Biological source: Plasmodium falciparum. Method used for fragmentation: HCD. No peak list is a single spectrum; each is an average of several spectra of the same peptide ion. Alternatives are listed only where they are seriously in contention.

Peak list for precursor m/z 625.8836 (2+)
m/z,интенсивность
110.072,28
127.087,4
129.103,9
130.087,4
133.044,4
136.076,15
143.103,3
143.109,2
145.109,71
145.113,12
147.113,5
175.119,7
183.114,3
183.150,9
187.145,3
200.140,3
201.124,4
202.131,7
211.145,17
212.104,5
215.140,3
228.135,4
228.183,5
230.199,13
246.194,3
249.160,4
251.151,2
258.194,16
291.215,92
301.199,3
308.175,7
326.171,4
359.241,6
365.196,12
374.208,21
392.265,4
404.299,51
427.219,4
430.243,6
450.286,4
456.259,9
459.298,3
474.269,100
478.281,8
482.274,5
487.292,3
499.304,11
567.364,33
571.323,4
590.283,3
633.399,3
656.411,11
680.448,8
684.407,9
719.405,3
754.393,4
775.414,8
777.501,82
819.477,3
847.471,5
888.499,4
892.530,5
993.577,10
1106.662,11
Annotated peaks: y1 at 291.215; y2 at 404.299; y3 at 567.364; y4 at 680.448; y5 at 777.501; y6 at 892.530; y7 at 993.577; b1 at 258.194; b2 at 359.241; b3 at 474.269; b4 at 571.323; b5 at 684.407; b6 at 847.471; b3-H2O at 456.259; a1 at 230.199; a5 at 656.411; a6 at 819.477; int PL-CO at 183.150; int PL at 211.145; int DPL at 326.171; int PLY at 374.208; int TDPL at 427.219; int PLYI at 487.292; imm Y at 136.076; intact tag at 145.109
Call: (itraq4)-LTDPLYIK(itraq4)
Confidence: 99%
Competing matches: none close
Modifications: an iTRAQ 4-plex tag on the N-terminus and an iTRAQ 4-plex tag on K8
Cleavages seen: 7 of 7
Order not fixed by the main ion series: none